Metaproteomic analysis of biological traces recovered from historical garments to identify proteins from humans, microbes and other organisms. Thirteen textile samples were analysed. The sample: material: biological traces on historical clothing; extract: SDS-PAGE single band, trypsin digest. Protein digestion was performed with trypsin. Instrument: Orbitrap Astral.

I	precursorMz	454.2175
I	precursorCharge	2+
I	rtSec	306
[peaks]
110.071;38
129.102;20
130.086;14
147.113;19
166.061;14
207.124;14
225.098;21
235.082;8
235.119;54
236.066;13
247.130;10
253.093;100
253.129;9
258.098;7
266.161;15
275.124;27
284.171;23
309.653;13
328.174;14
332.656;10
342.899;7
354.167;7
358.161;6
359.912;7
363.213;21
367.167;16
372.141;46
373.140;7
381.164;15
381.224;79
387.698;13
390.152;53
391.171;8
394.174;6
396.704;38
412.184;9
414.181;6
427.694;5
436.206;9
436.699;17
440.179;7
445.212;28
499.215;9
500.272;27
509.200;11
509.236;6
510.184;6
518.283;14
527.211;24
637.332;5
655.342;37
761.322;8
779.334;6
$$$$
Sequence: DHHHPHK [99%]
Molecular formula: C39H54N16O10; Backbone bonds with an ion: 6 of 6; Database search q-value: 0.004; Observed mass: 906.420 Da
Fragment annotation: 110.071 = imm H, 129.102 = y1-H2O, 130.086 = y1-NH3, 147.113 = y1, 207.124 = HP-CO internal, 225.098 = a2, 235.082 = b2-H2O, 235.119 = HP internal, 247.130 = HH-CO internal, 253.093 = b2, 266.161 = y2-H2O, 275.124 = HH internal, 284.171 = y2, 328.174 = y5^2, 363.213 = y3-H2O, 372.141 = b3-H2O, 381.164 = b6^2, 381.224 = y3, 390.152 = b3, 396.704 = y6^2, 412.184 = HHH internal, 445.212 = p-H2O^2, 499.215 = a4, 500.272 = y4-H2O, 509.200 = b4-H2O, 509.236 = HHHP internal, 518.283 = y4, 527.211 = b4, 655.342 = y5, 761.322 = b6